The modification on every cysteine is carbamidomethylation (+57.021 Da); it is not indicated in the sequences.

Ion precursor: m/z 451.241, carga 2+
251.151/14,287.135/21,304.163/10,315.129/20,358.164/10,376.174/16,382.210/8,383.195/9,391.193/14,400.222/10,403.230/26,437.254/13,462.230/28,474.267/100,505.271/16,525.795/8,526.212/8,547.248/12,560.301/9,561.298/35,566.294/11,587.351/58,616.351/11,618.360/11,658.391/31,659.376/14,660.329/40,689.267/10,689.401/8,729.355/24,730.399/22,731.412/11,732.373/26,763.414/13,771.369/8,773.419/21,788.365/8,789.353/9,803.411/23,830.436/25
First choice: AGDALAVER
Match probability: 99%
Molecular formula: C37H64N12O14
Monoisotopic mass: 900.4665 Da
Intensity explained: 40%
Bonds covered: 7 of 8
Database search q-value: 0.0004
Source protein: Methylenetetrahydrofolate--tRNA-(uracil-5-)-methyltransferase TrmFO (trmFO, Q9S449)
Organism: Myxococcus xanthus
Observed mass: 900.467 Da
Specificity: one end was not made by the enzyme
Peak annotations: 474.267 y4, 587.351 y5, 658.391 y6, 403.230 y3, 830.436 y8, 773.419 y7, 287.135 y2-NH3, 315.129 b4, 304.163 y2

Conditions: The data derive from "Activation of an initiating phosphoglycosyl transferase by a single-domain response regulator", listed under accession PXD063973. The specimen is from Myxococcus xanthus DK 1622. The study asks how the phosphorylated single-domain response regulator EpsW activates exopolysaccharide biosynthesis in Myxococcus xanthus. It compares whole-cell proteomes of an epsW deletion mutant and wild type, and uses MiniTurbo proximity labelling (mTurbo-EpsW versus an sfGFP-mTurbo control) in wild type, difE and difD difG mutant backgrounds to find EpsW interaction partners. enzyme=trypsin. Instrument: Orbitrap Exploris 480 (fragmentation by HCD).